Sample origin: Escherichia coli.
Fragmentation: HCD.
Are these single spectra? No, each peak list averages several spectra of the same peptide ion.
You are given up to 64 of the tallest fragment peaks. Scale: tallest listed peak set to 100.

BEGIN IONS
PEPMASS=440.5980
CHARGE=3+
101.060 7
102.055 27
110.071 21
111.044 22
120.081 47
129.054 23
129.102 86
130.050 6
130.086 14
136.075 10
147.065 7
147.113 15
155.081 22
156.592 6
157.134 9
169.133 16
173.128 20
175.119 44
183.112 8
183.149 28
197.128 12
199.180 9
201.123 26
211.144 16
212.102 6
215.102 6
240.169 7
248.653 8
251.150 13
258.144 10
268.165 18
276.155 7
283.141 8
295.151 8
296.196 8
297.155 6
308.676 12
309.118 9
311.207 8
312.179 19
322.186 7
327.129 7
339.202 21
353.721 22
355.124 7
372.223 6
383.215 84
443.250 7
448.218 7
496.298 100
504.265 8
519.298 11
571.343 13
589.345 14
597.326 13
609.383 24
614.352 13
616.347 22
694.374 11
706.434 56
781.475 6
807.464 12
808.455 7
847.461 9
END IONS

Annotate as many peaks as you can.
102.055 = immonium E, 110.071 = immonium H, 156.592 = y2++, 175.119 = y1, 248.653 = y4++, 295.151 = y2-NH3, 312.179 = y2, 322.186 = internal-IAH, 353.721 = y6++, 372.223 = b3, 383.215 = y3, 496.298 = y4, 597.326 = b5-NH3, 609.383 = y5, 614.352 = b5, 694.374 = b6-NH3, 706.434 = y6, 807.464 = b7-NH3, 808.455 = b7-NH3 13C

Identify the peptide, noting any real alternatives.
KLS(carb)LEPLIAHR
How sure: 99%

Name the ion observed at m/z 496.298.
Ion: y4. m/z: 496.298. Corresponds to the last 4 residues (IAHR), charge 1+.

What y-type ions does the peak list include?
y1, y2, y3, y4, y5 and y6.